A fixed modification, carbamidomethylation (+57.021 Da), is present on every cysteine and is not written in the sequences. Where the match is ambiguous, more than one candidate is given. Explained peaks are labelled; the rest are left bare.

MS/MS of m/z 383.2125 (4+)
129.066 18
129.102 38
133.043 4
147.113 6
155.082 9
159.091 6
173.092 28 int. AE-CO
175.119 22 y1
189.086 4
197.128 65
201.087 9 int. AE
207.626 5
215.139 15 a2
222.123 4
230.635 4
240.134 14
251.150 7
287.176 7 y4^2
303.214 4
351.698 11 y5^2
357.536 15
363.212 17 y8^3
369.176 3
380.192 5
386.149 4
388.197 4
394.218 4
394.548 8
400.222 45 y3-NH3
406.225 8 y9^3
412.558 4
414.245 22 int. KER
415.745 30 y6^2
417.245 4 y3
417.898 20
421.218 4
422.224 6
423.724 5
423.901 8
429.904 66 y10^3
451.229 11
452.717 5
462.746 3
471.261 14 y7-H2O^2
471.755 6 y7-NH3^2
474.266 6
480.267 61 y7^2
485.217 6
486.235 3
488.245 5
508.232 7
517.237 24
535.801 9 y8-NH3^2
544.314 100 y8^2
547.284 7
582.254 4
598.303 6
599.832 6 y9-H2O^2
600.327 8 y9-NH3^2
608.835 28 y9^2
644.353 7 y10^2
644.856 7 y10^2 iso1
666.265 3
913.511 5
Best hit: EIAEKEKERIER (very strong)
Modified residues: none
Chemical formula: C64H112N20O23
Monoisotopic mass: 1528.8209 Da
Precursor error: -0.0 ppm
Share of listed intensity explained: 59%
Backbone bonds with an ion: 9 of 11
Stretches of unproven order: E1-I2, I10-E11

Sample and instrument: Organism of origin: Homo sapiens. Experimental condition: clinical group: histologically normal; time: fetal; material: ovary; extract: basic reversed-phase peptide fractionation; method: basic reversed-phase fractionation, LTQ Orbitrap Elite; fraction: 04. Protein cleavage by trypsin. Tandem mass spectra were obtained by HCD.